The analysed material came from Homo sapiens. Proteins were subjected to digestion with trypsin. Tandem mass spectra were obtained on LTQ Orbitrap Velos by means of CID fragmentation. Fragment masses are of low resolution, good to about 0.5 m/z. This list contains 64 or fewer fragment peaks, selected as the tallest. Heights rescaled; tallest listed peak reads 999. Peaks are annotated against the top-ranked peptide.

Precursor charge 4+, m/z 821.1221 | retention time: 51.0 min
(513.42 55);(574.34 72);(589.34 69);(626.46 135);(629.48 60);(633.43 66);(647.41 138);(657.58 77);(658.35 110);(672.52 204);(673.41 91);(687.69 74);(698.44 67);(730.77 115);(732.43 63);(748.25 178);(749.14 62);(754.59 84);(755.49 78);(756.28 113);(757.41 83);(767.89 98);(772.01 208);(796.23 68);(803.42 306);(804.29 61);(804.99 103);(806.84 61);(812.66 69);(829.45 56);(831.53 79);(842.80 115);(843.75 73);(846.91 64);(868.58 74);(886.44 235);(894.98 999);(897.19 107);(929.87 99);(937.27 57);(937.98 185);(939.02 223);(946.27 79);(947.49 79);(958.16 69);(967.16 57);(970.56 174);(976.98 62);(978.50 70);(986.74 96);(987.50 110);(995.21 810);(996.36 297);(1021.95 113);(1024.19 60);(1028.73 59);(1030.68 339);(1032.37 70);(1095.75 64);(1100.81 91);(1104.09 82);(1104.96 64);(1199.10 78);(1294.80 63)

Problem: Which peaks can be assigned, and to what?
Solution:
y(5)	513.42
y(6) +I	626.46
y(8) +ME	886.44
y(17) 2+	937.98
y(18) 2+ +N	995.21
y(19) 2+ +A	1030.68
y(20) 2+ +F	1104.09
b(5)	589.34
b(11) 2+	647.41
a(7)	803.42

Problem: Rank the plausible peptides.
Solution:
1. TPFKDEIDEFANSPSEDKEESMEIHATGK (high, 99%)

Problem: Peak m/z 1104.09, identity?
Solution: The ion observed at m/z 1104.09 is y(20) 2+. It represents the last 20 residues (FANSPSEDKEESMEIHATGK), charge 2+.

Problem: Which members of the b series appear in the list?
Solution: b5 and b11.

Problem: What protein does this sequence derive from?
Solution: Chromodomain-helicase-DNA-binding protein 7 (CHD7, Q9P2D1), residues 1862 to 1890.

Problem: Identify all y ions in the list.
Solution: y5, y6, y8, y17, y18, y19 and y20.